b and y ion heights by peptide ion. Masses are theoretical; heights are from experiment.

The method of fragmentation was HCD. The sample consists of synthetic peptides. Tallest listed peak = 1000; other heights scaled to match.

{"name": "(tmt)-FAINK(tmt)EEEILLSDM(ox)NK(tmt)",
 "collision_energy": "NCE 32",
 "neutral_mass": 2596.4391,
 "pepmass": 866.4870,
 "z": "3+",
 "mzs": [319.18, 376.28, 377.24, 420.21, 448.28, 476.75, 490.32, 516.83, 561.36, 581.36, 637.35, 645.88, 675.40, 710.40, 752.38, 766.94, 823.48, 880.02, 923.54, 952.50, 962.03, 981.05, 1019.05, 1054.57, 1065.58, 1075.59, 1111.11, 1111.59, 1161.70, 1178.67, 1307.71, 1419.79, 1436.75, 1532.87, 1645.96, 1759.04],
 "intensities": [10, 120, 130, 10, 110, 20, 120, 70, 90, 160, 150, 240, 40, 740, 70, 770, 1000, 490, 130, 130, 20, 310, 30, 20, 80, 30, 40, 50, 10, 30, 20, 30, 10, 20, 20, 10],
 "ann": ["y3(2+)", "y1", "b1", "y5(2+)", "b2", "y6(2+)", "y2", "b5(2+)", "b3", "b6(2+)", "y3", "b7(2+)", "b4", "b8(2+)", "y4", "b9(2+)", "b10(2+)", "b11(2+)", "b12(2+)", "y6", "y12(2+)", "b13(2+)", "y13(2+)", "b14(2+)", "y7", "y14(2+)", "y15(2+)", "b15(2+)", "b6", "y8", "y9", "b8", "y10", "b9", "b10", "b11"]}

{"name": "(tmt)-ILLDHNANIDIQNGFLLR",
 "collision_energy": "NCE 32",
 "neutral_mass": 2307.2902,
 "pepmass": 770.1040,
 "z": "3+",
 "mzs": [175.12, 288.20, 343.25, 401.29, 411.26, 424.24, 456.34, 468.28, 480.78, 503.80, 538.30, 548.36, 560.82, 569.42, 594.84, 605.38, 617.36, 674.87, 684.45, 719.42, 731.42, 795.45, 812.93, 821.51, 847.48, 852.47, 870.44, 880.98, 935.55, 954.51, 960.56, 1006.59, 1067.60, 1075.59, 1120.63, 1188.67, 1302.72, 1348.74, 1373.75, 1487.80],
 "intensities": [120, 50, 60, 50, 510, 10, 70, 1000, 10, 640, 140, 30, 710, 80, 90, 160, 210, 500, 650, 200, 70, 30, 20, 160, 280, 10, 20, 20, 40, 10, 290, 20, 10, 500, 10, 140, 190, 20, 120, 40],
 "ann": ["y1", "y2", "b1", "y3", "b5(2+)", "y7(2+)", "b2", "b6(2+)", "y8(2+)", "b7(2+)", "y9(2+)", "y4", "b8(2+)", "b3", "y10(2+)", "y5", "b9(2+)", "b10(2+)", "b4", "y6", "b11(2+)", "b12(2+)", "y14(2+)", "b5", "y7", "b13(2+)", "y15(2+)", "b14(2+)", "b6", "b15(2+)", "y8", "b7", "b17(2+)", "y9", "b8", "y10", "y11", "b10", "y12", "y13"]}

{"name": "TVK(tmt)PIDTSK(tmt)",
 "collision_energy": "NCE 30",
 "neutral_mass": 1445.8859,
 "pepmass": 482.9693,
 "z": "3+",
 "mzs": [201.12, 279.69, 282.68, 328.22, 376.28, 384.76, 442.28, 445.26, 463.31, 558.38, 564.36, 623.89, 673.43, 679.38, 768.52, 792.47, 883.55, 889.52],
 "intensities": [140, 80, 20, 70, 200, 20, 10, 380, 340, 930, 440, 480, 10, 1000, 10, 190, 20, 190],
 "ann": ["b2", "b3(2+)", "y3(2+)", "b4(2+)", "y1", "b5(2+)", "b6(2+)", "y6(2+)", "y2", "b3", "y3", "y7(2+)", "y8(2+)", "y4", "b5", "y5", "b6", "y6"]}

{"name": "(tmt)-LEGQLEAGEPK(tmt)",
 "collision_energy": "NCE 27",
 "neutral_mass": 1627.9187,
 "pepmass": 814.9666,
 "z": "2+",
 "mzs": [343.25, 376.28, 472.30, 473.33, 529.32, 602.37, 657.38, 659.39, 730.43, 770.46, 859.47, 899.50, 970.54, 972.56, 1027.56, 1100.61, 1156.60, 1157.64, 1286.68],
 "intensities": [190, 40, 260, 1000, 50, 40, 140, 140, 180, 120, 100, 150, 80, 50, 30, 10, 260, 140, 40],
 "ann": ["b1", "y1", "b2", "y2", "b3", "y3", "b4", "y4", "y5", "b5", "y6", "b6", "b7", "y7", "b8", "y8", "b9", "y9", "y10"]}

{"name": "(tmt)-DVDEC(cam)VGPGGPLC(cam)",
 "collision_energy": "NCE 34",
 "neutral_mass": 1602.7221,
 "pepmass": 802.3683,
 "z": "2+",
 "mzs": [179.05, 292.13, 345.20, 389.19, 444.27, 559.29, 600.28, 657.30, 688.34, 848.37, 947.43, 1004.46, 1158.53, 1215.55],
 "intensities": [1000, 220, 930, 600, 240, 600, 290, 240, 460, 910, 510, 730, 200, 340],
 "ann": ["y1", "y2", "b1", "y3", "b2", "b3", "y6", "y7", "b4", "b5", "b6", "b7", "b9", "b10"]}

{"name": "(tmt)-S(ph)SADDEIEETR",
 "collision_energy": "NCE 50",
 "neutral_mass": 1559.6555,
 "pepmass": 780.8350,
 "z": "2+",
 "mzs": [175.12, 276.17, 397.17, 405.21, 534.25, 555.24, 647.34, 670.26, 776.38, 785.29, 891.41, 914.33, 1164.50],
 "intensities": [950, 1000, 50, 210, 80, 40, 150, 50, 190, 70, 100, 40, 20],
 "ann": ["y1", "y2", "b1", "y3", "y4", "b3", "y5", "b4", "y6", "b5", "y7", "b6", "y10"]}

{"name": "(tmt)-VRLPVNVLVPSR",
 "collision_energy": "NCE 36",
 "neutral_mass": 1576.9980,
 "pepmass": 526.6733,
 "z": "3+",
 "mzs": [175.12, 180.11, 243.17, 262.15, 299.72, 329.24, 348.24, 359.20, 397.78, 454.80, 458.27, 485.34, 504.33, 560.87, 571.36, 598.42, 610.41, 625.39, 658.93, 670.42, 702.45, 784.47, 794.54, 883.54, 908.59, 980.59, 1007.66, 1093.67, 1120.74, 1219.81],
 "intensities": [600, 40, 300, 30, 60, 30, 80, 540, 90, 530, 430, 30, 680, 1000, 660, 10, 600, 30, 20, 230, 140, 400, 40, 60, 130, 190, 100, 60, 90, 50],
 "ann": ["y1", "y3(2+)", "b2(2+)", "y2", "b3(2+)", "b1", "b4(2+)", "y3", "b5(2+)", "b6(2+)", "y4", "b2", "b7(2+)", "b8(2+)", "y5", "b3", "b9(2+)", "y11(2+)", "b10(2+)", "y6", "b11(2+)", "y7", "b5", "y8", "b6", "y9", "b7", "y10", "b8", "b9"]}

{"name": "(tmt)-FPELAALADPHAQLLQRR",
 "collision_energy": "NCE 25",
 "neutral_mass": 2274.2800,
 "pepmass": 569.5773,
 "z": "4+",
 "mzs": [175.12, 373.56, 377.24, 411.90, 435.58, 473.27, 496.95, 520.63, 558.33, 559.83, 603.33, 617.34, 652.86, 709.40, 716.42, 744.92, 780.44, 787.46, 836.98, 858.49, 971.58, 1157.64],
 "intensities": [20, 110, 60, 20, 30, 160, 150, 90, 30, 830, 580, 330, 1000, 670, 540, 810, 440, 270, 50, 400, 10, 30],
 "ann": ["y1", "y9(3+)", "b1", "y10(3+)", "y11(3+)", "y12(3+)", "y13(3+)", "y14(3+)", "y15(3+)", "y9(2+)", "b3", "y10(2+)", "y11(2+)", "y12(2+)", "b4", "y13(2+)", "y14(2+)", "b5", "y15(2+)", "b6", "b7", "b9"]}

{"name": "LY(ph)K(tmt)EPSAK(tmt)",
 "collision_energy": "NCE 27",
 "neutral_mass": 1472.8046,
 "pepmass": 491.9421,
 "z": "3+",
 "mzs": [316.20, 357.12, 357.69, 376.28, 422.21, 447.31, 470.74, 514.26, 534.34, 549.78, 559.35, 631.40, 680.87, 714.38, 843.42],
 "intensities": [860, 160, 280, 310, 1000, 250, 140, 130, 260, 30, 250, 690, 70, 60, 360],
 "ann": ["y4(2+)", "b2", "b3(2+)", "y1", "b4(2+)", "y2", "b5(2+)", "b6(2+)", "y3", "b7(2+)", "y6(2+)", "y4", "y7(2+)", "b3", "b4"]}

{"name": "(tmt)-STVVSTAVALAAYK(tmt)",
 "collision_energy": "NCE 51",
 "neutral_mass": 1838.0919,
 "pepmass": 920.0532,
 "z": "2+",
 "mzs": [317.20, 376.28, 418.25, 517.32, 518.32, 539.34, 610.38, 616.39, 681.41, 703.42, 804.47, 875.50, 974.57, 1045.61],
 "intensities": [640, 250, 1000, 730, 80, 100, 50, 360, 40, 200, 130, 110, 40, 10],
 "ann": ["b1", "y1", "b2", "b3", "y8(2+)", "y2", "y3", "b4", "y4", "b5", "b6", "b7", "b8", "b9"]}

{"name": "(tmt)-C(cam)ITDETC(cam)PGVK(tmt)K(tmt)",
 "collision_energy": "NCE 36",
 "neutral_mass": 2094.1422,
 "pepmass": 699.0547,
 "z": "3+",
 "mzs": [367.27, 376.28, 390.20, 416.80, 493.84, 503.28, 573.86, 604.33, 624.38, 688.90, 719.36, 733.53, 746.42, 796.94, 848.40, 853.48, 860.44, 889.62, 949.45, 986.68, 1109.48, 1146.71, 1247.75, 1263.55, 1362.62],
 "intensities": [100, 520, 590, 80, 1000, 260, 250, 150, 220, 520, 710, 240, 170, 400, 370, 340, 160, 140, 320, 730, 270, 110, 100, 70, 80],
 "ann": ["y2(2+)", "y1", "b1", "y3(2+)", "y5(2+)", "b2", "y6(2+)", "b3", "y7(2+)", "y8(2+)", "b4", "y2", "y9(2+)", "y10(2+)", "b5", "y11(2+)", "b11(2+)", "y4", "b6", "y5", "b7", "y6", "y7", "b9", "b10"]}

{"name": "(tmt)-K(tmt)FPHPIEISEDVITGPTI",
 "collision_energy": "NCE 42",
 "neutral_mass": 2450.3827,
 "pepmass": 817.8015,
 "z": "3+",
 "mzs": [132.10, 233.15, 294.22, 330.20, 367.75, 387.22, 416.28, 484.81, 488.27, 533.33, 587.43, 589.88, 654.40, 710.94, 734.50, 754.46, 818.98, 831.55, 876.49, 926.02, 968.61, 1307.79],
 "intensities": [30, 200, 20, 320, 150, 60, 50, 1000, 30, 210, 260, 340, 750, 200, 180, 50, 60, 20, 500, 30, 280, 10],
 "ann": ["y1", "y2", "b1(2+)", "y3", "b2(2+)", "y4", "b3(2+)", "b4(2+)", "y5", "b5(2+)", "b1", "b6(2+)", "b7(2+)", "b8(2+)", "b2", "b9(2+)", "b10(2+)", "b3", "b11(2+)", "b12(2+)", "b4", "b7"]}